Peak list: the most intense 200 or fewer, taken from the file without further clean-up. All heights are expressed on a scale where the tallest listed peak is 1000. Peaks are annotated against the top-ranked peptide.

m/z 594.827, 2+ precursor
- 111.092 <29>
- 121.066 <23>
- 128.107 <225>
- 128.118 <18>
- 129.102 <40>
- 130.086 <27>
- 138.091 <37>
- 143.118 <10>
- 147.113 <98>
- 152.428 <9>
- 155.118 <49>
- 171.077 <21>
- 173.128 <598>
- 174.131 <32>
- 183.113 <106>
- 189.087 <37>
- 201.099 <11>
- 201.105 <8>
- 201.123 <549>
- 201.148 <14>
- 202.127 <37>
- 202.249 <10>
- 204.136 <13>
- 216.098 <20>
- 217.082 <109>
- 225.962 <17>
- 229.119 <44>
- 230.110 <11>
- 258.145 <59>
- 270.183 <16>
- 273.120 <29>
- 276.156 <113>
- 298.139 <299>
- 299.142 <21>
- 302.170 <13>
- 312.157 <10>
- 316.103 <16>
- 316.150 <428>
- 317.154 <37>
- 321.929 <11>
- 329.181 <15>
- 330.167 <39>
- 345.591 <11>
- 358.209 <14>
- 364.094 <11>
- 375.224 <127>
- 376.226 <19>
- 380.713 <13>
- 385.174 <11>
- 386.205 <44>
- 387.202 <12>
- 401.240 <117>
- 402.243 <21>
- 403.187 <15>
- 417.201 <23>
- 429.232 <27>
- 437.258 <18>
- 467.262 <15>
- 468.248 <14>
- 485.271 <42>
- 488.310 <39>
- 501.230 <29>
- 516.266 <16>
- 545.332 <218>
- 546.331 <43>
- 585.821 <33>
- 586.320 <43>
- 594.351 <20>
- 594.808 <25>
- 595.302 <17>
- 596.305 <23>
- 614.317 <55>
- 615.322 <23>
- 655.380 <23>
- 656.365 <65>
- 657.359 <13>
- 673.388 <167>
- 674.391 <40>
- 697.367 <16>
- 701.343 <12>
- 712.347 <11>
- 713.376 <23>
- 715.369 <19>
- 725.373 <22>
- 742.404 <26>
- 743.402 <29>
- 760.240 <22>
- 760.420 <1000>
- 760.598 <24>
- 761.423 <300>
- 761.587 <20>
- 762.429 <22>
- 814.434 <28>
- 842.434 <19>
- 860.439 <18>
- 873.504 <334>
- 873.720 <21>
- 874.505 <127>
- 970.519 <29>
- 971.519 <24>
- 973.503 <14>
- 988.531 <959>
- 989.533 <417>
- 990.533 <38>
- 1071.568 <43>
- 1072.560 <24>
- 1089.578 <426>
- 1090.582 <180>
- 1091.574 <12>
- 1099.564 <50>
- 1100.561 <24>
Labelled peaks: 760.420 -> y7, 988.531 -> y9, 173.128 -> a2, 201.123 -> b2, 316.150 -> b3, 1089.578 -> y10, 989.533 -> y9 isotope, 873.504 -> y8, 761.423 -> y7 isotope, 298.139 -> b3-H2O, 545.332 -> y5, 1090.582 -> y10 isotope, 673.388 -> y6, 375.224 -> y3, 874.505 -> y8 isotope, 401.240 -> a4, 276.156 -> y2, 217.082 -> int TD, 183.113 -> b2-H2O, 147.113 -> y1, 656.365 -> y6-NH3, 258.145 -> y2-H2O, 229.119 -> int DI, 386.205 -> int ISQG, 546.331 -> y5 isotope, 1071.568 -> y10-H2O, 586.320 -> precursor-H2O 2+ isotope, 129.102 -> y1-H2O, 674.391 -> y6 isotope, 488.310 -> y4, 330.167 -> int TDI, 990.533 -> y9 2nd isotope, 189.087 -> int TD-CO, 317.154 -> b3 isotope, 202.127 -> b2 isotope, 585.821 -> precursor-H2O 2+, 174.131 -> a2 isotope, 273.120 -> int SQG, 970.519 -> y9-H2O, 814.434 -> b8, 429.232 -> b4, 130.086 -> y1-NH3, 742.404 -> y7-H2O, 971.519 -> y9-H2O isotope, 417.201 -> int TDIS, 655.380 -> y6-H2O, 762.429 -> y7 2nd isotope, 402.243 -> a4 isotope, 299.142 -> b3-H2O isotope, 216.098 -> int SQ, 376.226 -> y3 isotope, 437.258 -> y8 2+, 270.183 -> int GLV, 516.266 -> b5, 329.181 -> int ISQ, 380.713 -> y7 2+, 701.343 -> b7, 312.157 -> int TDI-H2O
Peptide call: VTDISQGLVEK - 0.99
Chemical formula: C51H89N13O19
Explained intensity: 86%
Bonds covered: 10 of 10
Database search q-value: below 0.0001

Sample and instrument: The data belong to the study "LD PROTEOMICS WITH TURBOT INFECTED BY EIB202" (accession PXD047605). The sample was taken from Scophthalmus maximus. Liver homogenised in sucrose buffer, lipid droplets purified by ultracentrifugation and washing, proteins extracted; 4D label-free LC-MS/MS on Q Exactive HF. Conditions of this sample: material: liver lipid droplets; time: 48 hours post-injection; treatment: PBS injection (control). Protease: trypsin. The spectra come from Q Exactive HF, and fragmentation was by HCD.